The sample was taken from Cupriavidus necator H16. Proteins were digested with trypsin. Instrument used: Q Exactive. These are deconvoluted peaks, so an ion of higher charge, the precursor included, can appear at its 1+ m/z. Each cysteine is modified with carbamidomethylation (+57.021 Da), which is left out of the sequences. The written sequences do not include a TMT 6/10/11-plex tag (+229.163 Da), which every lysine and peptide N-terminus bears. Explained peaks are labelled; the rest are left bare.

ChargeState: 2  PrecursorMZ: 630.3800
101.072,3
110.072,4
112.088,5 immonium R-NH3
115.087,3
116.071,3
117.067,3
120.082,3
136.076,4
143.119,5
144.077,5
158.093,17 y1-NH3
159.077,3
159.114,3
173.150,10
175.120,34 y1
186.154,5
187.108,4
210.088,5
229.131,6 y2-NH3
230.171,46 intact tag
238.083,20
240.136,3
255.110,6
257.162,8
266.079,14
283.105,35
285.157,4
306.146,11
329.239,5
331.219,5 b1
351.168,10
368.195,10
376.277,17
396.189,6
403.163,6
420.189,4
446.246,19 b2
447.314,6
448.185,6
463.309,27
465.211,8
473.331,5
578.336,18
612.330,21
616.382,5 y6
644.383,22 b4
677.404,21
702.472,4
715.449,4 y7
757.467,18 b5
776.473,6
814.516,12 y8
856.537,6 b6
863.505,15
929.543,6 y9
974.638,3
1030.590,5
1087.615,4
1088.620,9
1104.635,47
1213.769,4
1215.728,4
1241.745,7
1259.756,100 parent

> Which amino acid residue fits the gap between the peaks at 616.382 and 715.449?
That is a gap of 99.067, so it matches valine (V) (residue mass 99.068).

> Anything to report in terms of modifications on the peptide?
The answer is no.

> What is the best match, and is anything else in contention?
TDVVIVSAAR (99%)

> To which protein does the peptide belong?
Acetyl-CoA acetyltransferase (phaA, P14611), residues 2 to 11.

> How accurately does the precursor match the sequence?
Expected m/z 630.3797; deviation +0.5 ppm.